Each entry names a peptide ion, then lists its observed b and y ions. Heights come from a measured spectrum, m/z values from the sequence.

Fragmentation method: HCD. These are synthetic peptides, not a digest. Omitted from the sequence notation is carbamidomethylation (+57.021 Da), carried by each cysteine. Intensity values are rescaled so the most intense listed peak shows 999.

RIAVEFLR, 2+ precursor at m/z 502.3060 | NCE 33
175.119 999 y1
288.203 100 y2
435.271 380 y3
440.298 70 b4
564.314 80 y4
569.341 549 b5
663.382 100 y5
716.409 470 b6
734.420 440 y6
829.493 310 b7
847.504 440 y7

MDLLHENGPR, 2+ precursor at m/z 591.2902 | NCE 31
175.119 60 y1
247.075 470 b2
272.172 20 y2
329.193 90 y3
355.172 599 y6(2+)
360.159 460 b3
411.714 240 y7(2+)
443.236 220 y4
468.257 250 y8(2+)
473.243 50 b4
525.770 220 y9(2+)
572.279 490 y5
610.302 70 b5
709.338 999 y6
739.344 50 b6
822.422 350 y7
935.506 130 y8
1050.533 110 y9

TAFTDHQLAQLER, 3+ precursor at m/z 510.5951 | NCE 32
173.092 380 b2
175.119 110 y1
304.162 60 y2
417.246 150 y3
497.775 390 y8(2+)
545.304 170 y4
555.289 150 y9(2+)
605.812 280 y10(2+)
616.341 390 y5
679.347 999 y11(2+)
714.865 220 y12(2+)
729.425 450 y6
857.484 410 y7
914.437 10 b8
994.543 90 y8
1109.570 90 y9
1210.617 20 y10

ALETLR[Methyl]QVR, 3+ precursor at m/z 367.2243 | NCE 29
175.119 100 y1
185.128 70 b2
274.187 20 y2
343.227 20 y5(2+)
393.751 250 y6(2+)
402.246 80 y3
458.272 999 y7(2+)
514.814 300 y8(2+)

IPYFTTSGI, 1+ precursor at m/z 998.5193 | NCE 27
189.123 30 y2
211.144 400 b2
276.155 110 y3
374.207 569 b3
377.203 150 y4
478.251 180 y5
521.276 759 b4
622.324 669 b5
625.319 390 y6
723.371 300 b6
788.383 80 y7
810.403 250 b7
867.425 380 b8
885.435 999 y8

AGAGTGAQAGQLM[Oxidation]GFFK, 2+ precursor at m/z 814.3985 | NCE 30
129.066 240 b2
147.113 310 y1
200.103 250 b3
257.124 290 b4
294.181 370 y2
358.172 290 b5
415.194 60 b6
441.250 60 y3
486.231 210 b7
498.271 589 y4
614.289 160 b8
645.307 300 y5
685.326 70 b9
686.340 100 y13(2+)
758.391 240 y6
886.449 70 y7
943.471 999 y8
1014.508 959 y9
1142.566 569 y10
1213.603 260 y11
1270.625 559 y12
1371.673 60 y13

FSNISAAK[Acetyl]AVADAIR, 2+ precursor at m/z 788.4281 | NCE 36
175.119 210 y1
235.108 100 b2
288.203 40 y2
349.151 260 b3
359.240 509 y3
443.261 10 y8(2+)
462.235 30 b4
474.267 90 y4
545.304 200 y5
620.304 20 b6
644.373 180 y6
691.341 10 b7
715.410 400 y7
885.515 340 y8
956.552 430 y9
1027.589 440 y10
1114.621 999 y11
1227.706 110 y12
1341.749 30 y13
1428.781 10 y14

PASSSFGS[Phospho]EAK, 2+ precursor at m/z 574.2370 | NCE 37
147.113 390 y1
169.097 999 b2
218.150 390 y2
256.129 310 b3
343.161 40 b4
347.193 80 y3
403.160 50 y7(2+)
430.193 30 b5
490.192 80 y9(2+)
718.281 40 y6
805.313 50 y7
892.345 30 y8
979.377 40 y9
1050.414 40 y10

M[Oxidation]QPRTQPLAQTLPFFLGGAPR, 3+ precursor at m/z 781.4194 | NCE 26
175.119 58 y1
272.172 38 y2
276.101 19 b2
379.684 38 b6(2+)
428.211 77 b7(2+)
457.252 77 y5
481.266 135 y9(2+)
484.753 58 b8(2+)
520.271 96 b9(2+)
537.808 19 y10(2+)
570.336 38 y6
584.301 77 b10(2+)
634.824 173 b11(2+)
691.366 77 b12(2+)
717.404 77 y7
758.361 135 b6
864.473 38 y8
961.525 999 y9
968.498 77 b8
1039.535 115 b9
1074.609 58 y10
1167.594 19 b10
1175.657 58 y11
1268.642 19 b11
1303.716 38 y12
1374.753 19 y13
1381.726 96 b12

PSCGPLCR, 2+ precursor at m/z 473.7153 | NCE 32
175.119 999 y1
185.092 919 b2
273.147 40 y4(2+)
335.150 589 y2
345.123 30 b3
381.673 80 y6(2+)
402.144 30 b4
425.189 10 y7(2+)
448.234 50 y3
545.286 240 y4
602.308 579 y5
762.339 629 y6
849.371 999 y7

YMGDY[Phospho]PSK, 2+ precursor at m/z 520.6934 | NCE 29
147.113 40 y1
295.111 80 b2
331.198 130 y3
439.162 60 y7(2+)
574.227 130 y4
689.254 30 y5
746.276 999 y6
877.316 270 y7

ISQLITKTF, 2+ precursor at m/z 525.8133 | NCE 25
166.086 390 y1
201.123 350 b2
267.134 400 y2
305.184 50 y5(2+)
329.182 569 b3
392.750 50 b7(2+)
395.229 320 y3
425.755 410 y7(2+)
442.266 569 b4
443.274 210 b8(2+)
469.271 170 y8(2+)
496.277 809 y4
555.350 220 b5
609.361 999 y5
656.398 90 b6
722.445 829 y6
784.493 100 b7
850.503 340 y7
885.540 270 b8
937.535 619 y8

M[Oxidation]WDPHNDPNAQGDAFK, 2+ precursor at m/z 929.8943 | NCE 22
147.113 30 y1
294.181 50 y2
334.122 180 b2
365.218 120 y3
449.149 450 b3
480.245 30 y4
537.267 80 y5
546.202 10 b4
657.297 50 y12(2+)
665.325 40 y6
683.261 50 b5
705.823 999 y13(2+)
736.362 20 y7
747.789 30 b13(2+)
763.337 120 y14(2+)
783.307 40 b14(2+)
797.304 70 b6
856.842 60 b15(2+)
912.331 400 b7
947.458 470 y9
1062.485 80 y10
1123.426 20 b9
1176.528 90 y11
1194.463 30 b10
1313.587 40 y12
1322.522 40 b11
1410.640 360 y13
1494.570 60 b13
1565.607 20 b14

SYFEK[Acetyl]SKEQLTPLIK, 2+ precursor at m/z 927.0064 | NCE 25
147.113 160 y1
251.103 80 b2
260.197 190 y2
398.171 60 b3
470.334 999 y4
571.381 170 y5
663.903 260 y11(2+)
684.465 70 y6
692.343 80 b11(2+)
697.319 70 b5
728.424 180 y12(2+)
740.870 160 b12(2+)
784.351 70 b6
797.412 160 b13(2+)
801.959 599 y13(2+)
812.524 130 y7
883.490 60 y14(2+)
941.567 270 y8
1041.489 140 b8
1069.662 210 y9
1156.694 410 y10
1169.547 60 b9
1282.631 160 b10
1383.679 539 b11
1593.816 140 b13